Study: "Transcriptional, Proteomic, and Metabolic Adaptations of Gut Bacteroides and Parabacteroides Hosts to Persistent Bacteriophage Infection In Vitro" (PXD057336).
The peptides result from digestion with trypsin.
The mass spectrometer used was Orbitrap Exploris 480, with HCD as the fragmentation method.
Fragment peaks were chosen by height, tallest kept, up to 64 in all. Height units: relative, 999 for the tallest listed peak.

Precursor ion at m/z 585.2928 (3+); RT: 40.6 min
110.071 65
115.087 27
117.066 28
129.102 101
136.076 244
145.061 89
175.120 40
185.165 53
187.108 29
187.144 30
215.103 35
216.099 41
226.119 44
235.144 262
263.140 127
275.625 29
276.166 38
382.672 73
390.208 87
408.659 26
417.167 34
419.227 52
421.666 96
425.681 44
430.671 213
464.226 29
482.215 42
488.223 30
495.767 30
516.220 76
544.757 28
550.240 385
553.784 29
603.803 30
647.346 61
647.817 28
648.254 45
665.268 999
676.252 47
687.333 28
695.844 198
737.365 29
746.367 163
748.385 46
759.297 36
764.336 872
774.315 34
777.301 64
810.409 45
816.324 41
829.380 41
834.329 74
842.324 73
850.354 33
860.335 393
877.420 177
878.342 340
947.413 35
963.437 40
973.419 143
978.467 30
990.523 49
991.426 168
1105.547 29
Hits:
* YVTPSTN(+0.98)NKTIDSNAK: likely, 70%
* YVTPSTN(+0.98)NKTLDSNAK: long shot, 25%
The I/L forms fit the peaks equally well.
Precursor neutral mass: 1752.857 Da
Peak annotations (best match): y1-H2O 129.102; imm(Y) 136.076; a2 235.144; b2 263.140; y4 419.227; y9^2+ 495.767; y10-NH3^2+ 544.757; y11^2+ 603.803; y6 647.346; y13-NH3^2+ 687.333; y13^2+ 695.844; y14-H2O^2+ 737.365; y14^2+ 746.367; y7 748.385; b7 764.336; y9 990.523; y10 1105.547